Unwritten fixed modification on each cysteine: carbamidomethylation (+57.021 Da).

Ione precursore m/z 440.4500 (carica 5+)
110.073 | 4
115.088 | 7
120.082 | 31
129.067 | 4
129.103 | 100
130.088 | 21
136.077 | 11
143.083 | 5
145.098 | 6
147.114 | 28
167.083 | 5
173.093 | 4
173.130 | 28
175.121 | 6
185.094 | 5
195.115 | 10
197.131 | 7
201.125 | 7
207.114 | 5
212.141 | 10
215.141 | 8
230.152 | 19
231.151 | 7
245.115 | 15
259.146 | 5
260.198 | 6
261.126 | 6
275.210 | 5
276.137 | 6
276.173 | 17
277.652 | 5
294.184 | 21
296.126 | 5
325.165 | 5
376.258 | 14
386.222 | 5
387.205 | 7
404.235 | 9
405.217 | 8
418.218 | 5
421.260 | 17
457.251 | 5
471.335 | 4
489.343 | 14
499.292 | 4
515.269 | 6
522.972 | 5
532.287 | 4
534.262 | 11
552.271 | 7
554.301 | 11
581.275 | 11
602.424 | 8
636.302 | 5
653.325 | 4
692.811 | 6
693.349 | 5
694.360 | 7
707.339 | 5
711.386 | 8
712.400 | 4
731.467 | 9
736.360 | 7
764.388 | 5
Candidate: KFQQTAAYRNMKEILTKK
How sure: firm, 99%
PTMs: none
Molecular formula: C98H164N28O27S
Monoisotopic mass: 2197.2041 Da
Cleavages seen: 10 of 17
From protein: Leucine zipper transcription factor-like protein 1 (LZTFL1, Q9NQ48)
Protein positions: 264-281
Neutral mass: 2197.214 Da
Order not shown by the fragments: K1-F2, T5-A7, Y8-K12
Peak assignments: 120.082: F immonium; 129.103: y1-H2O; 130.088: y1-NH3; 136.077: Y immonium; 147.114: y1; 259.146: b2-NH3; 275.210: y2; 276.173: b2; 376.258: y3; 386.222: b3-H2O; 387.205: b3-NH3; 404.235: b3; 471.335: y4-H2O; 489.343: y4; 515.269: b4-NH3; 532.287: b4; 602.424: y5; 712.400: y11++; 731.467: y6

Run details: The sample comes from Homo sapiens. The digest was prepared with trypsin. Fragmentation | HCD.